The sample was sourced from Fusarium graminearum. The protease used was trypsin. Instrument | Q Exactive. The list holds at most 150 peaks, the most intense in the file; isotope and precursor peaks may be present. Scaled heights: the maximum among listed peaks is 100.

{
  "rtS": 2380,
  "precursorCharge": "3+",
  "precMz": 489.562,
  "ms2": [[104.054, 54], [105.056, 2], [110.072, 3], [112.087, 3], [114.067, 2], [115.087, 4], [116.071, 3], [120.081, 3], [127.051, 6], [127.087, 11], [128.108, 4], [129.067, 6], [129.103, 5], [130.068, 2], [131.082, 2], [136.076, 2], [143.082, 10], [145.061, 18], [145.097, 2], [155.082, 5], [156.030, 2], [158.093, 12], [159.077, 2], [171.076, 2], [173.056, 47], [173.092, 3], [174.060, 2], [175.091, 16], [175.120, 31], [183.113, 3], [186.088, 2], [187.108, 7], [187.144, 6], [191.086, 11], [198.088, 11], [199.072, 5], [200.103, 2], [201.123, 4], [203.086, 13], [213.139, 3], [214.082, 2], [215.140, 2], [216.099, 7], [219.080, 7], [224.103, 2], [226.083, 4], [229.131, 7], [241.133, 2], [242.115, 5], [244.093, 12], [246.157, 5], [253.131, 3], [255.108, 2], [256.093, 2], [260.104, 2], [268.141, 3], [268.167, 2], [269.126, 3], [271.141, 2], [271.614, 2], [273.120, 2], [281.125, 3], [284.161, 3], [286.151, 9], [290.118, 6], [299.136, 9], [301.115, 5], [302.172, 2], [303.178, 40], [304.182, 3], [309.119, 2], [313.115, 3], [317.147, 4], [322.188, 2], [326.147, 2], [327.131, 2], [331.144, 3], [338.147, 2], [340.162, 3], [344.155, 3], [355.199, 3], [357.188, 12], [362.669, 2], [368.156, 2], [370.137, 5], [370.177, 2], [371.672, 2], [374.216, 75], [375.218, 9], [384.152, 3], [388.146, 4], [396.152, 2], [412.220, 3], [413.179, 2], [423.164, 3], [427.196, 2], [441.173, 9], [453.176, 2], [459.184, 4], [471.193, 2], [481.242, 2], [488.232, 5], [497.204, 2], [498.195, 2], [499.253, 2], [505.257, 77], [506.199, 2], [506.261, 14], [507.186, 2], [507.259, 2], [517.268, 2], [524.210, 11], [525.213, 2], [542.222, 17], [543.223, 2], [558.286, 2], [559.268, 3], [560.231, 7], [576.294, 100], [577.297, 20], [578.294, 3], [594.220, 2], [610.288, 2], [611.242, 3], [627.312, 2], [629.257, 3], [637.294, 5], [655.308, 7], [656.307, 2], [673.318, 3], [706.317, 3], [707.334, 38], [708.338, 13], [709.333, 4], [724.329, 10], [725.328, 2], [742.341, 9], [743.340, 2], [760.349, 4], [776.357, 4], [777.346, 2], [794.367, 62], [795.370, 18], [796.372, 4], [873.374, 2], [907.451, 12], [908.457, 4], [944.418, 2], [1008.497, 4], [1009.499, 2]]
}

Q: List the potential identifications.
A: DGAGSATLSMAMAGAR (very strong)

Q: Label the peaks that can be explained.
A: {"175.120": "y1", "246.157": "y2", "303.178": "y3", "374.216": "y4", "505.257": "y5", "253.131": "y5++", "576.294": "y6", "707.334": "y7", "794.367": "y8", "907.451": "y9", "1008.497": "y10", "173.056": "b2", "244.093": "b3", "301.115": "b4", "388.146": "b5", "459.184": "b6", "560.231": "b7", "673.318": "b8", "760.349": "b9", "158.093": "y1-NH3", "229.131": "y2-NH3", "286.151": "y3-NH3", "357.188": "y4-NH3", "559.268": "y6-NH3", "776.357": "y8-H2O", "777.346": "y8-NH3", "226.083": "b3-H2O", "370.137": "b5-H2O", "441.173": "b6-H2O", "542.222": "b7-H2O", "655.308": "b8-H2O", "742.341": "b9-H2O", "873.374": "b10-H2O", "944.418": "b11-H2O", "145.061": "a2", "216.099": "a3", "273.120": "a4", "129.067": "GA internal", "131.082": "SA-CO internal", "145.097": "AT-CO internal", "155.082": "AT-H2O internal", "159.077": "SA internal", "173.092": "AT internal", "175.091": "MA-CO internal", "183.113": "LS-H2O internal", "186.088": "GAG internal", "187.144": "TL-CO internal", "191.086": "SM-CO internal", "200.103": "AGA internal", "201.123": "LS internal", "203.086": "MA internal", "215.140": "TL internal", "219.080": "SM internal", "284.161": "TLS-H2O internal", "290.118": "SMA internal", "302.172": "TLS internal", "317.147": "GSAT internal", "331.144": "AMAG internal", "104.054": "imm M", "112.087": "imm R-NH3", "105.056": "imm M iso1", "174.060": "b2 iso1", "304.182": "y3 iso1", "375.218": "y4 iso1", "506.261": "y5 iso1", "543.223": "b7-H2O iso1", "577.297": "y6 iso1", "656.307": "b8-H2O iso1", "708.338": "y7 iso1", "743.340": "b9-H2O iso1", "795.370": "y8 iso1", "796.372": "y8 iso2", "908.457": "y9 iso1", "1009.499": "y10 iso1"}

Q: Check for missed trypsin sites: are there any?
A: No site was missed.